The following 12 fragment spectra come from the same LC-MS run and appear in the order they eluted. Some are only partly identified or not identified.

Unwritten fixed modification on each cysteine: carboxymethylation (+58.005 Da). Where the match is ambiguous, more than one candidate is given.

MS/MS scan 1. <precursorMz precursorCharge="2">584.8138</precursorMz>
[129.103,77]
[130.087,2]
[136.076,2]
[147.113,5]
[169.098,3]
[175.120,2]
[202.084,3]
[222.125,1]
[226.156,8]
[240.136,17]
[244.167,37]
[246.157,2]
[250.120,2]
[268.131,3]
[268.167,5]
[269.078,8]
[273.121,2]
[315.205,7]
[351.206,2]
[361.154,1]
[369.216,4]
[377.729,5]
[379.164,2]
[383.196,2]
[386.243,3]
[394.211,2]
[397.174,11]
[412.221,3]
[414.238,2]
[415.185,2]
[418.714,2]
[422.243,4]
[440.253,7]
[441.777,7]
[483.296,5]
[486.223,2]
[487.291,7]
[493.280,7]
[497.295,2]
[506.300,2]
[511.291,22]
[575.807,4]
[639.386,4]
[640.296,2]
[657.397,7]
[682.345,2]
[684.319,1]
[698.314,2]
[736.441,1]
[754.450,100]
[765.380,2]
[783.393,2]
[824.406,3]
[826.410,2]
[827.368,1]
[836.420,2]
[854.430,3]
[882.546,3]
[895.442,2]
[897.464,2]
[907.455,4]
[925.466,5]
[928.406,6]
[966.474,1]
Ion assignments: y1 +K at 147.113 | y2 +P at 244.167 | y3 +A at 315.205 | y4 +A at 386.243 | y5 +T at 487.291 | y7 +AV at 657.397 | y8 +P at 754.450 | y8 2+ at 377.729 | y9 +K at 882.546 | y9 2+ at 441.777 | y10 2+ +E at 506.300 | b3 +(+27.99)-EEK at 415.185 | b6 +PAV at 682.345 | b7 +T at 783.393 | b8 +A at 854.430 | b9 +A at 925.466 | y1-H2O at 129.103 | y1-NH3 at 130.087 | y2-H2O at 226.156 | y4-NH3 at 369.216 | y7-H2O at 639.386 | y8-H2O at 736.441 | y10-H2O 2+ at 497.295 | b2-H2O at 269.078 | b3-H2O at 397.174 | b7-H2O at 765.380 | b7-H2O 2+ at 383.196 | b8-H2O at 836.420 | b8-H2O 2+ at 418.714 | b9-H2O at 907.455 | p-H2O 2+ at 575.807 | internal PA at 169.098 | internal AAP at 240.136 | internal PAV at 268.167 | internal PAVTA at 440.253 | internal PAVTAA at 511.291
Candidate peptides:
1) (+27.99)-EEKPAVTAAPK [likely, 80%]

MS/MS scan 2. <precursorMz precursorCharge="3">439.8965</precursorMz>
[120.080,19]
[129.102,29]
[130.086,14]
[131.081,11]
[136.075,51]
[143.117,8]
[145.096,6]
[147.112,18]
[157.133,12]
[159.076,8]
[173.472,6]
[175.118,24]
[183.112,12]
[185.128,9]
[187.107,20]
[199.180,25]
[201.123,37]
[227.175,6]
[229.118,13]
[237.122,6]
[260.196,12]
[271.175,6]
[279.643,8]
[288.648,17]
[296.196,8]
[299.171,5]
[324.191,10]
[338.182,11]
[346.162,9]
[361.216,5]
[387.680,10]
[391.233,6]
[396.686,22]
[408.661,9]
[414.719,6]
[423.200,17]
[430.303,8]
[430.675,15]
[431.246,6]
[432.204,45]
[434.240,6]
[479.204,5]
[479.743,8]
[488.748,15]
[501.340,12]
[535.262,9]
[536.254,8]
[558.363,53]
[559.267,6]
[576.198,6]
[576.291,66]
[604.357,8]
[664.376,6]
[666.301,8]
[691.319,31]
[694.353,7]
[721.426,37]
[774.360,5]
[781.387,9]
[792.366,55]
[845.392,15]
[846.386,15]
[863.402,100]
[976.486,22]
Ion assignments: y1 +R at 175.118 | y2 +Y at 338.182 | y4 +HT at 576.291 | y4 2+ at 288.648 | y5 +D at 691.319 | y5 2+ at 346.162 | y6 +T at 792.366 | y6 2+ at 396.686 | y7 +A at 863.402 | y7 2+ at 432.204 | y8 +I at 976.486 | y8 2+ at 488.748 | b2 +(+27.99)-LS at 229.118 | y4-NH3 at 559.267 | y4-H2O 2+ at 279.643 | y6-H2O at 774.360 | y6-H2O 2+ at 387.680 | y7-H2O at 845.392 | y7-H2O 2+ at 423.200 | y8-H2O 2+ at 479.743 | b3-H2O at 324.191 | a2 at 201.123 | internal IA-CO at 157.133 | internal IA at 185.128 | internal II-CO at 199.180 | internal II at 227.175 | imm. Y at 136.075
Candidate peptides:
1) (+27.99)-LSIIATDHTYR [possible, 55%]
2) LS(+27.99)IIATDHTYR [unlikely, 20%]
These differ only in where the modification sits.

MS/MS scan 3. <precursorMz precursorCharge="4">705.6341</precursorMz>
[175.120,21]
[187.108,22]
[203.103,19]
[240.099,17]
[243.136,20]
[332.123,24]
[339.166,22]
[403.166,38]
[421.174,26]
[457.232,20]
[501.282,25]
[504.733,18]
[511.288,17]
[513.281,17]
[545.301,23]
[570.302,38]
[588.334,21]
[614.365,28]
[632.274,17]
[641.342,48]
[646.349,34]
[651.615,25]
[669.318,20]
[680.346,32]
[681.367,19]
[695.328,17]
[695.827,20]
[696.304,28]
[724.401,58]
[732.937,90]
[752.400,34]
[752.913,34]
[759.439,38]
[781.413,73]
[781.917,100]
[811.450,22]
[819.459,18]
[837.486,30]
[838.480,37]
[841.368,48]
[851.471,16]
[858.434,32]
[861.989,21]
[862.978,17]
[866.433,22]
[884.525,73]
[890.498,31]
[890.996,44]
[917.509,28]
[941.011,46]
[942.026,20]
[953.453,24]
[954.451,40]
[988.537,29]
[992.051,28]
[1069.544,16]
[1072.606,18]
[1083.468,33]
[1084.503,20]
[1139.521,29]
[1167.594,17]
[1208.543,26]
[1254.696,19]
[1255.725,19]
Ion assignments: y1 +R at 175.120 | y5 at 501.282 | y6 +L at 614.365 | y12 at 1254.696 | y14 2+ +PI at 732.937 | y17 2+ +SGN at 861.989 | y18 2+ +G at 890.498 | y19 2+ +T at 941.011 | b7 at 724.401 | b8 +L at 837.486 | b8-H2O at 819.459 | b10-H2O 2+ at 511.288 | y18 2+ iso1 at 890.996
Candidate peptides:
1) AAQKPDILTTGSGNPIGDKLNILTAGPR as its M+1 isotope [possible, 55%]
2) AAQKPDILTTGSGN(+0.98)PIGDKLNILTAGPR [unlikely, 20%]

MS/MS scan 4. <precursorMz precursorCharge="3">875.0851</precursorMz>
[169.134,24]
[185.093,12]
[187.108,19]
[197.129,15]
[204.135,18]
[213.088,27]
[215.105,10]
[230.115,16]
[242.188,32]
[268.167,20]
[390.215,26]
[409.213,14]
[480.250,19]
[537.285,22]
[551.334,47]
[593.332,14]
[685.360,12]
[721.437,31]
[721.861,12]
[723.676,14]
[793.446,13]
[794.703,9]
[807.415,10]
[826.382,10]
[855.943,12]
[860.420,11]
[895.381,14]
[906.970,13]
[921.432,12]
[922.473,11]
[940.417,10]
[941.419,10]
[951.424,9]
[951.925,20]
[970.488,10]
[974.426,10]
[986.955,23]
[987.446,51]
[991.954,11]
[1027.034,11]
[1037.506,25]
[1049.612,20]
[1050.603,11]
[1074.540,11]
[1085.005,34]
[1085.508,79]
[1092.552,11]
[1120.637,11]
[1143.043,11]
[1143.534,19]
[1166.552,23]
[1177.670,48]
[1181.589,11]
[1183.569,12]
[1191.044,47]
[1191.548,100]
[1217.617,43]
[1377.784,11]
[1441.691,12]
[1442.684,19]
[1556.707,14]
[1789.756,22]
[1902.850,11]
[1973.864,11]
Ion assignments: y2 +GK at 204.135 | y3 +W at 390.215 | y4 +F at 537.285 | y6 +QK at 793.446 | y7 +E at 922.473 | y8 +D at 1037.506 | y9 +E at 1166.552 | y11 +FQ(+0.98) at 1442.684 | y14 +CAD at 1789.756 | y14 2+ at 895.381 | y15 +L at 1902.850 | y15 2+ at 951.925 | y16 +A at 1973.864 | y16 2+ at 987.446 | y18 2+ +PV at 1085.508 | y20 2+ +PD at 1191.548 | y20 3+ at 794.703 | b2 +LK at 242.188 | b5 +PDP at 551.334 | b7 +VA at 721.437 | b11 at 1181.589 | y2-NH3 at 187.108 | internal PV-CO at 169.134 | internal PD-CO at 185.093 | internal PV at 197.129 | internal PD at 213.088 | internal PVA at 268.167 | internal PDPV at 409.213 | internal PDPVA at 480.250 | internal PDPVAL at 593.332
Candidate peptides:
1) LKPDPVALCADFQ(+0.98)EDEQKFWGK [probable, 95%]
Mass error: +0.9 ppm

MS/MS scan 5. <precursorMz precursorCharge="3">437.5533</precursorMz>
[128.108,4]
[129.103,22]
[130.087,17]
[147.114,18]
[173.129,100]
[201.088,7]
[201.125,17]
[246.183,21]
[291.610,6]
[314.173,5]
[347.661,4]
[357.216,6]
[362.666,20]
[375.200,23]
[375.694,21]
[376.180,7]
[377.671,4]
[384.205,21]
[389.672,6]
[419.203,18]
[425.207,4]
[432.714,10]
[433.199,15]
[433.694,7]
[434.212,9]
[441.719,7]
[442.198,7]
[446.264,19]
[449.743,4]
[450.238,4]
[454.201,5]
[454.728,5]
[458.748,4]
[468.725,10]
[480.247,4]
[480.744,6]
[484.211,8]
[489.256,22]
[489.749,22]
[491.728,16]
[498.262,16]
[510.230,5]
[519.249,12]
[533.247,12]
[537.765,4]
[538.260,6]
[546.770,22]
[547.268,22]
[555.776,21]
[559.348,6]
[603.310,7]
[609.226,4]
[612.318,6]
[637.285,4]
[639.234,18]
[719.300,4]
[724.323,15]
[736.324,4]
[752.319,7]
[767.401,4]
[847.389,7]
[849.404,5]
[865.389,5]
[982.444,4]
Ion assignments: nothing assigned
Candidate peptides: unknown

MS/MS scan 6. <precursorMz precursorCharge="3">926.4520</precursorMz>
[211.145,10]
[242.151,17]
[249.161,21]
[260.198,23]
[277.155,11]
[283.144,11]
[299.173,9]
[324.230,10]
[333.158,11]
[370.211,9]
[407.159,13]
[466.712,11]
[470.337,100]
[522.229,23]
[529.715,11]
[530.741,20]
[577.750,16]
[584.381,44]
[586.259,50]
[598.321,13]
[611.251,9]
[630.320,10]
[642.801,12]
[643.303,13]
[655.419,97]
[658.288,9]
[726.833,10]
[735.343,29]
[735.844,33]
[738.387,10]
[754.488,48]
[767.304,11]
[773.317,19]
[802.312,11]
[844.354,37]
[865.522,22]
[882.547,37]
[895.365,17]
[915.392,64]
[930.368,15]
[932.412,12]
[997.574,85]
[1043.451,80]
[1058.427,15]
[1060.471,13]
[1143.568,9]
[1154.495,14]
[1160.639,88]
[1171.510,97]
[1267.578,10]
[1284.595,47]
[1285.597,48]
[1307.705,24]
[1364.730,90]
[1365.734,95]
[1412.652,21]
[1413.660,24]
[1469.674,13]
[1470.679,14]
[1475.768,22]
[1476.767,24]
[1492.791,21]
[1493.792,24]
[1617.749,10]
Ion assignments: y2 +LK at 260.198 | y4 +PL at 470.337 | y5 +N at 584.381 | y6 +A at 655.419 | y7 +V at 754.488 | y8 +Q at 882.547 | y9 +D at 997.574 | y10 +Y at 1160.639 | y11 +F at 1307.705 | y12 +G at 1364.730 | y13 +Q at 1492.791 | b2 +IY at 277.155 | b5 +EDH at 658.288 | b6 +D at 773.317 | b7 +A at 844.354 | b8 +A at 915.392 | b9 +Q at 1043.451 | b9 2+ at 522.229 | b10 +Q at 1171.510 | b10 2+ at 586.259 | b11 +L at 1284.595 | b11 2+ at 642.801 | b12 +Q at 1412.652 | b13 +G at 1469.674 | b13 2+ at 735.343 | y8-NH3 at 865.522 | y13-NH3 at 1475.768 | y13-NH3 2+ at 738.387 | b10-NH3 2+ at 577.750 | b11-NH3 at 1267.578 | b13-NH3 2+ at 726.833 | a2 at 249.161 | internal PL at 211.145 | internal QL at 242.151 | internal ANP at 283.144 | internal LQG at 299.173 | internal PLL at 324.230 | internal QGF at 333.158 | internal QQL at 370.211 | internal YDQ at 407.159 | b11 2+ iso1 at 643.303 | b13 2+ iso1 at 735.844 | b11 iso1 at 1285.597 | y12 iso1 at 1365.734 | b12 iso1 at 1413.660 | b13 iso1 at 1470.679 | y13-NH3 iso1 at 1476.767 | y13 iso1 at 1493.792
Candidate peptides:
1) IYEDHDAAQQLQGFYDQVANPLLK as its M+1 isotope [probable, 85%]

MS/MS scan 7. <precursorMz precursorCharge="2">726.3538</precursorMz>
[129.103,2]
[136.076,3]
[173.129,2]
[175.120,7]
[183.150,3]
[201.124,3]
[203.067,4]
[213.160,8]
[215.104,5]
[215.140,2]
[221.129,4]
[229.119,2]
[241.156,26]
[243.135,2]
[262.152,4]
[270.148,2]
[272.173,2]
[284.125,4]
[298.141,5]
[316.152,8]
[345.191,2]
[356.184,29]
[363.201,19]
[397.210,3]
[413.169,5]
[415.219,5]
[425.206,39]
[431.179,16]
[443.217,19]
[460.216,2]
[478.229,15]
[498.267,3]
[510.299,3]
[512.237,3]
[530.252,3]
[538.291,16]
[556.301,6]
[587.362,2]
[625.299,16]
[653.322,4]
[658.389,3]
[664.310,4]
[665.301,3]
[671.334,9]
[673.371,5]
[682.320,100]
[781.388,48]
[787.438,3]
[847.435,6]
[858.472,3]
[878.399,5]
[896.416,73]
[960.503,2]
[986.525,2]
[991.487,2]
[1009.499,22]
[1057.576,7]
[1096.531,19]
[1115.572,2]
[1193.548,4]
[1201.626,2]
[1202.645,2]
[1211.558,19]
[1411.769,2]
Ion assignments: y1 +R at 175.120 | y2 +S at 262.152 | y3 +T at 363.201 | y4 +D at 478.229 | y5 +F at 625.299 | y6 +G at 682.320 | y7 +V at 781.388 | y8 +D at 896.416 | y9 +L at 1009.499 | y10 +S at 1096.531 | y11 +D at 1211.558 | b2 +(+27.99)-LV at 241.156 | b3 +D at 356.184 | b4 +S at 443.217 | b5 +L at 556.301 | b6 +D at 671.334 | y3-H2O at 345.191 | y4-H2O at 460.216 | y6-H2O at 664.310 | y8-H2O at 878.399 | y9-H2O at 991.487 | y11-H2O at 1193.548 | b4-H2O at 425.206 | b5-H2O at 538.291 | b6-H2O at 653.322 | a2 at 213.160 | a4 at 415.219 | internal SL-CO at 173.129 | internal SL at 201.124 | internal DS at 203.067 | internal VD at 215.104 | internal LD at 229.119 | internal DSL-H2O at 298.141 | internal DSL at 316.152 | internal DSLD at 431.179
Candidate peptides:
1) (+27.99)-LVDSLDVGFDTSR [probable, 90%]
Mass error: -0.6 ppm

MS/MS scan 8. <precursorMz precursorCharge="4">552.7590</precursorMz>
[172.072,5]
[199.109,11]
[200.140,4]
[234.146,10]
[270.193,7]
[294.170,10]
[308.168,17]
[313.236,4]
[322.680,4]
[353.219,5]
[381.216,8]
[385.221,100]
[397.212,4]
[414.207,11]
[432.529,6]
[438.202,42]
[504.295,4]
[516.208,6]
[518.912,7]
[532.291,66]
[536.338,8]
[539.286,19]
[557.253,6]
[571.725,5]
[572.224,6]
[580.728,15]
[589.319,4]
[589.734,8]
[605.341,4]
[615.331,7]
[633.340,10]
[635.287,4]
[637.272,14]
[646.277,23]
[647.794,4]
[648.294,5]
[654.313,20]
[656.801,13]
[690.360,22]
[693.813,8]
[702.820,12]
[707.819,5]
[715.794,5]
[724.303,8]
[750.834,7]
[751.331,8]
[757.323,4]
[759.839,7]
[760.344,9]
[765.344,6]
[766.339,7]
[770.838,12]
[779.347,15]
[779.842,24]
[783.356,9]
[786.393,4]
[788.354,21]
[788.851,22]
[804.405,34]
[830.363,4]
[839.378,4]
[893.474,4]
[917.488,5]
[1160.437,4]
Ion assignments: y2 +SK at 234.146 | y3 +F at 381.216 | y5 +GT at 539.286 | y6 +D at 654.313 | y7 +E at 783.356 | y10 2+ +ED(+37.95)I at 589.734 | y11 2+ +I at 646.277 | y12 2+ +L at 702.820 | y13 2+ +N at 759.839 | y14 2+ +G at 788.354 | b2 +RL at 270.193 | b3 +D at 385.221 | b4 +F at 532.291 | b5 +T at 633.340 | b6 +G at 690.360 | b7 +N at 804.405 | b8 +L at 917.488 | b11 2+ +IED(+37.95) at 656.801 | y7-H2O at 765.344 | y9-H2O 2+ at 516.208 | y10-H2O 2+ at 580.728 | y11-H2O 2+ at 637.272 | y12-H2O 2+ at 693.813 | y13-H2O 2+ at 750.834 | y13-NH3 2+ at 751.331 | y14-H2O 2+ at 779.347 | y14-NH3 2+ at 779.842 | y15-NH3 2+ at 830.363 | b5-H2O at 615.331 | b5-H2O 2+ at 308.168 | b7-H2O at 786.393 | b11-H2O 2+ at 647.794 | a4 at 504.295 | a5 at 605.341 | internal GN at 172.072 | b11-H2O 2+ iso1 at 648.294 | y13 2+ iso1 at 760.344 | y14 2+ iso1 at 788.851
Candidate peptides:
1) RLDFTGNLIEDIEDGTFSK plus a calcium ion in place of two protons (+37.947 Da), site not determined [probable, 90%]

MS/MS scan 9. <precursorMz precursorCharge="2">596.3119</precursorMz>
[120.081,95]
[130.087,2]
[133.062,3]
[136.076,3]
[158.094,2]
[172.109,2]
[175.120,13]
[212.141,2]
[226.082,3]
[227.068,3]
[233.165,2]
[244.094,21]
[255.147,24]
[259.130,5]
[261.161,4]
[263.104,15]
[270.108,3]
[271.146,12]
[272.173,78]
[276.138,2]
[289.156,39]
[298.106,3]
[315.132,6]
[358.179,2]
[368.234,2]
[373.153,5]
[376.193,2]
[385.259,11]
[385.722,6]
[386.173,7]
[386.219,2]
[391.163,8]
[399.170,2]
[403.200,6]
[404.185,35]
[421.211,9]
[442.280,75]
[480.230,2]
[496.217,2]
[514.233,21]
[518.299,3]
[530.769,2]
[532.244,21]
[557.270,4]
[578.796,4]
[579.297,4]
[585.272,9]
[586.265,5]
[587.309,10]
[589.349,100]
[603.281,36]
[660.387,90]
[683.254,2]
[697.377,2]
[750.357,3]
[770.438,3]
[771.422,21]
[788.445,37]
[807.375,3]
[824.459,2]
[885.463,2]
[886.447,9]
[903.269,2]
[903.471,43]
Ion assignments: y1 +R at 175.120 | y2 +P at 272.173 | y3 +L at 385.259 | y4 +G at 442.280 | y5 +F at 589.349 | y6 +A at 660.387 | y7 +Q at 788.445 | y8 +D at 903.471 | b2 +(+27.99)-LF at 289.156 | b3 +D at 404.185 | b4 +Q at 532.244 | b5 +A at 603.281 | b6 +F at 750.357 | b7 +G at 807.375 | y1-NH3 at 158.094 | y2-NH3 at 255.147 | y3-NH3 at 368.234 | y7-NH3 at 771.422 | y8-H2O at 885.463 | y8-NH3 at 886.447 | b2-H2O at 271.146 | b3-H2O at 386.173 | b4-H2O at 514.233 | b5-H2O at 585.272 | a2 at 261.161 | a3 at 376.193 | p-H2O 2+ at 587.309 | internal DQ at 244.094 | internal FD at 263.104 | internal AFG at 276.138 | internal DQA at 315.132 | internal FDQ at 391.163 | imm. F at 120.081
Candidate peptides:
1) (+27.99)-LFDQAFGLPR [likely, 80%]

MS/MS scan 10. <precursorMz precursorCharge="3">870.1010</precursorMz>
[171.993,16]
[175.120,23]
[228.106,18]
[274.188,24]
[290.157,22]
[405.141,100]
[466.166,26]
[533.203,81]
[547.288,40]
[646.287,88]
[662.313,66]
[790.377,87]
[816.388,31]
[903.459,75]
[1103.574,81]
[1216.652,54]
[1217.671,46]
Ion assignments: y1 +R at 175.120 | y2 +V at 274.188 | y5 +SGE at 547.288 | y6 +D at 662.313 | y7 +Q at 790.377 | y8 +L at 903.459 | y10 +SL at 1103.574 | y11 +L at 1216.652 | b3 +(+27.99)-NDF at 405.141 | b4 +Q at 533.203 | b5 +L at 646.287 | b7 +IG at 816.388
Candidate peptides:
1) (+27.99)-NDFQLIGIQDGYLSLLQDSGEVR [probable, 85%]
Mass error: -0.2 ppm

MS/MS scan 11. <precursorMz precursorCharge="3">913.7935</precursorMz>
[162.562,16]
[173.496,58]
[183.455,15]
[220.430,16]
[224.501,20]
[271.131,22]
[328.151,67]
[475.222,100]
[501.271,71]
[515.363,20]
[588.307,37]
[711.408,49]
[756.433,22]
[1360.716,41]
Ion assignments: y5 at 501.271 | y7 +PL at 711.408 | b2 +(+27.99)-LE at 271.131 | b3 +G at 328.151 | b4 +F at 475.222 | b5 +L at 588.307
Candidate peptides:
1) (+27.99)-LEGFLLGYGSNLSPNQYFPLPAEGK [possible, 40%]

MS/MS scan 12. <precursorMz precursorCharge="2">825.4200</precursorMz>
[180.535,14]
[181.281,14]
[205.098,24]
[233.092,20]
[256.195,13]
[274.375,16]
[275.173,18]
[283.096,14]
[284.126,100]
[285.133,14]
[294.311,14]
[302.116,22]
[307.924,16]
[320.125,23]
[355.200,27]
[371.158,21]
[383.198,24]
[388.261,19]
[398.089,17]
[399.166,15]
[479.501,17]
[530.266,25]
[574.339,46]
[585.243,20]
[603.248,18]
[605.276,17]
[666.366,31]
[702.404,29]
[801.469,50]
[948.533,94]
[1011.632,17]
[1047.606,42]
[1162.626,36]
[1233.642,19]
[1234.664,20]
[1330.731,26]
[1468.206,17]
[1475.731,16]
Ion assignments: y2 +QK at 275.173 | y3 +L at 388.261 | y4 +W at 574.339 | y5 +Q at 702.404 | y6 +V at 801.469 | y7 +F at 948.533 | y8 +V at 1047.606 | y9 +D at 1162.626 | y10 +A at 1233.642 | y11 +P at 1330.731 | b2 +(+27.99)-GF at 233.092 | b3 +S at 320.125 | b6 +PAD at 603.248 | b3-H2O at 302.116 | b4-H2O at 399.166 | b6-H2O at 585.243 | a2 at 205.098 | internal PAD at 284.126 | internal SPAD at 371.158 | internal PADV at 383.198 | internal PADVF at 530.266
Candidate peptides:
1) (+27.99)-GFSPADVFVQWLQK [likely, 75%]
2) GFS(+27.99)PADVFVQWLQK [unlikely, 15%]
These differ only in where the modification sits.

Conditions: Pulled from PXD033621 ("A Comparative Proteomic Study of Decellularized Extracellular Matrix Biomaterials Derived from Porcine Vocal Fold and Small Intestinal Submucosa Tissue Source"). Sample species: Sus scrofa. Sample conditions: material: vocal fold; treatment: decellularized. The proteins had been digested by trypsin. The data come from Orbitrap Fusion.